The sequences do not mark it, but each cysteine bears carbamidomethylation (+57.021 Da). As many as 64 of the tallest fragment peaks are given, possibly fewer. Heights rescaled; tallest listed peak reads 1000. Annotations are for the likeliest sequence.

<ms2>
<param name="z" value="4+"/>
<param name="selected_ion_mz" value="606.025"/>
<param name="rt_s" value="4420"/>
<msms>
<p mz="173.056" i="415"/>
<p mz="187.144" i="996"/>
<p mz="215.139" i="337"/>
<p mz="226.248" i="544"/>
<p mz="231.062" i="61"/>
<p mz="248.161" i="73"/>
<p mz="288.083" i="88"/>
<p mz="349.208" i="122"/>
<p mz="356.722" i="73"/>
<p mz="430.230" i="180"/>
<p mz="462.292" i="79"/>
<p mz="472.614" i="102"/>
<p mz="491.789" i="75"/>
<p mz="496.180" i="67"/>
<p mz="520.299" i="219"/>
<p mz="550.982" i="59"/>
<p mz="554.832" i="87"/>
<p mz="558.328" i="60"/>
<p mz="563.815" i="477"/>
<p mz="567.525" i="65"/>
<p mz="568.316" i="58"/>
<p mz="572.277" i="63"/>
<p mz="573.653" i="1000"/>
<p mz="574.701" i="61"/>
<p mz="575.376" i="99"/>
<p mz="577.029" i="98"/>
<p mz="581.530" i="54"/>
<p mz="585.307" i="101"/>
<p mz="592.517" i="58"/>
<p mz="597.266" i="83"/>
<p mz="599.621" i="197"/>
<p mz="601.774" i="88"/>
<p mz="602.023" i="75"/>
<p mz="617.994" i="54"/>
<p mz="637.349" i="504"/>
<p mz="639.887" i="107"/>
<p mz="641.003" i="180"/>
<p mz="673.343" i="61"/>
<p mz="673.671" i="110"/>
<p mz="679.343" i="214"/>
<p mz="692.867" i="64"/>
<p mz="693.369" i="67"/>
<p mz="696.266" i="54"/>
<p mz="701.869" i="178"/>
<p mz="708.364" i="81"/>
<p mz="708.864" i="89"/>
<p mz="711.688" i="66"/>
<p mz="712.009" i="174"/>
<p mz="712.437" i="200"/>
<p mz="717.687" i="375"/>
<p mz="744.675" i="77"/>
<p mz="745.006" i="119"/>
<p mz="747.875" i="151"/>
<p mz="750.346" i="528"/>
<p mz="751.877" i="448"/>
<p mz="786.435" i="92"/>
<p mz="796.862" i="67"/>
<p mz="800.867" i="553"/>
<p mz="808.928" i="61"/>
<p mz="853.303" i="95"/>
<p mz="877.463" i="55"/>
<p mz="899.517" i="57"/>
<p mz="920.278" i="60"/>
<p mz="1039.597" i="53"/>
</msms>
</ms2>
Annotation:
  248.161 y2
  349.208 y3
  462.292 y4
  575.376 y5
  712.437 y6
  356.722 y6^2
  491.789 y9^2
  1039.597 y10
  520.299 y10^2
  563.815 y11^2
  637.349 y12^2
  701.869 y13^2
  617.994 y17^3
  712.009 y19^3
  750.346 y20^3
  173.056 b2
  288.083 b3
  920.278 b8
  574.701 b10^2
  692.867 y13-18^2
  581.530 p-98^4
  693.369 y13-18^2 M+1
Match: GDDDS[+79.9663]VHNVEFSGGNVHLITTK
Est. probability: 99%
Mods: phosphorylation on S5 | Formula: C99H154N29O40P | Calculated mass: 2420.0645 Da | Cleavages seen: 14 of 21 | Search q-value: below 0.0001 | Measured neutral mass: 2420.071 Da

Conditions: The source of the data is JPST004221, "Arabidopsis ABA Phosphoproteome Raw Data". The sample analysed here came from Arabidopsis thaliana. Sample details: strain: Col-0; genotype: wild type; material: root; treatment: abscisic acid (ABA); dose: 50 µM; time: 0 min; extract: phosphopeptide enrichment (HAMMOC). Proteolysis: trypsin. Fragmentation was carried out by HCD, with Q Exactive as the instrument.